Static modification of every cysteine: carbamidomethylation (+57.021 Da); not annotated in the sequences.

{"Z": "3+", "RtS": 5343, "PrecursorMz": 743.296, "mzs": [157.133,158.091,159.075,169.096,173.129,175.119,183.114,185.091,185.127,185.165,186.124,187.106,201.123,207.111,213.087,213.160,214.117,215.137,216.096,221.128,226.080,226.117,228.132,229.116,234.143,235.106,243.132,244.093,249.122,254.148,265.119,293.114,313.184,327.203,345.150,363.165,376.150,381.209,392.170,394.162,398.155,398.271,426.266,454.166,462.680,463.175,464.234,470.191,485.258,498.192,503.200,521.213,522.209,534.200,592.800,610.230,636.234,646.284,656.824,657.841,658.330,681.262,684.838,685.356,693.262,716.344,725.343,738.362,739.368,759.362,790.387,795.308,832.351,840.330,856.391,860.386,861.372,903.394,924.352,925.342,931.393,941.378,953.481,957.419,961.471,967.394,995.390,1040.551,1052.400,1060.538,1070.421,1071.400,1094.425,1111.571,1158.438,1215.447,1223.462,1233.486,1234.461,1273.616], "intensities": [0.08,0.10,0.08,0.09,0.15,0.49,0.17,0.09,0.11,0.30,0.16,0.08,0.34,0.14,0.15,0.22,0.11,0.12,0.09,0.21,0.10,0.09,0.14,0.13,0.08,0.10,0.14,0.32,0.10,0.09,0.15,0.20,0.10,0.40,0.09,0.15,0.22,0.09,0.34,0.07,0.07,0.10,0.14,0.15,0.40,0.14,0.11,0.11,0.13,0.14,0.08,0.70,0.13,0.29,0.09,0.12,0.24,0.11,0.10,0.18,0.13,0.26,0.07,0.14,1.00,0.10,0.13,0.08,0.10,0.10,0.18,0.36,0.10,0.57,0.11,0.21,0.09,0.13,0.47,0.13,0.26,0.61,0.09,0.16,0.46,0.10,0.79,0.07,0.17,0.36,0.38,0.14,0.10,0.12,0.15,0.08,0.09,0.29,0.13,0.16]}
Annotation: y1-NH3+ 158.091, y1+ 175.119, internal-AY-CO 207.111, internal-NE-CO 216.096, internal-TF-CO 221.128, internal-NE-H2O 226.080, internal-AY 235.106, internal-NE 244.093, internal-TF 249.122, internal-YE-CO 265.119, internal-YE 293.114, internal-YET-H2O 376.150, y3+ 392.170, internal-YET 394.162, b6++ 398.155, b7-NH3++ 454.166, b7++ 462.680, b8++ 498.192, y4-H2O+ 503.200, y4+ 521.213, b4+ 534.200, y5+ 636.234, b5+ 681.262, y6+ 693.262, b6+ 795.308, y7+ 840.330, b7+ 924.352, b8-CH4SO+ 931.393, y8+ 941.378, a8+ 967.394, b8+ 995.390, y9-H2O+ 1052.400, y9+ 1070.421, b9+ 1158.438, y10+ 1233.486
Proposed peptides:
1. RM[Oxidation]DDFNEAYETFGDEGCR (very high)
Mods: oxidation on M2 | Chemical formula: C91H130N26O36S2 | Species: Caenorhabditis elegans | Order not fixed by the main ion series: R1-D4, G16-C17

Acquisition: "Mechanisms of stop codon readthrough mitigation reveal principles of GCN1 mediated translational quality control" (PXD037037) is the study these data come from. Species in the dataset: Caenorhabditis elegans and Homo sapiens. Digestion was done with trypsin. Which instrument and fragmentation? Q Exactive HF and HCD.